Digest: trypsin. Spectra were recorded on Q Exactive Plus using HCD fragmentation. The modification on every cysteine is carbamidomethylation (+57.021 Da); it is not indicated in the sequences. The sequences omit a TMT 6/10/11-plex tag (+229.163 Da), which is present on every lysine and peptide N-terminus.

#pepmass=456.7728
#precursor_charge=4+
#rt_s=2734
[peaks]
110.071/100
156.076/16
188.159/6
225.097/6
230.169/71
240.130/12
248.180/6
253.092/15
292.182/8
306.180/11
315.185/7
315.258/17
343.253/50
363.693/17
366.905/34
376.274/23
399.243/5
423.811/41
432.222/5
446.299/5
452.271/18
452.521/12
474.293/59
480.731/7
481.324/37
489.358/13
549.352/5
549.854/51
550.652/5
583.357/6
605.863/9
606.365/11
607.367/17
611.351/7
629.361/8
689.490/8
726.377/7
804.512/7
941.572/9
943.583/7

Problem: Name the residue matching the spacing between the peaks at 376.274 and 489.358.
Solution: For a gap of 113.084, the match is leucine or isoleucine (L/I), with residue mass 113.084.

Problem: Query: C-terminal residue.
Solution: K, lysine.

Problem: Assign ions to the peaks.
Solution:
  376.274 y1 +K
  489.358 y2 +L
  423.811 y3^2 +K
  481.324 y4^2 +D
  549.854 y5^2 +H
  366.905 y5^3
  607.367 y6^2 +N(+0.98)
  343.253 b1 +I
  474.293 b2 +M
  611.351 b3 +H
  306.180 b3^2
  726.377 b4 +N(+0.98)
  363.693 b4^2
  432.222 b5^2 +H
  480.731 b6-H2O^2
  315.258 a1
  446.299 a2
  583.357 a3
  452.271 precursor-H2O^4
  452.521 precursor-NH3^4
  225.097 int. HN(+0.98)-CO
  253.092 int. HN(+0.98)
  110.071 immonium H
  230.169 cleaved tag

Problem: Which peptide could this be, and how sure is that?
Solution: IMHN(+0.98)HDKLK
Confidence: 99%

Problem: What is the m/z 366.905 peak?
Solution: The identity of the m/z 366.905 peak is y5^3: the last 5 residues (HDKLK), charge 3+.

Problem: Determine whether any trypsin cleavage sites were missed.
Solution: After K7; 1 in total.

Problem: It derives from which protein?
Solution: Phosphatidylinositol 3-kinase regulatory subunit alpha (Pik3r1, P26450), residues 524 to 532.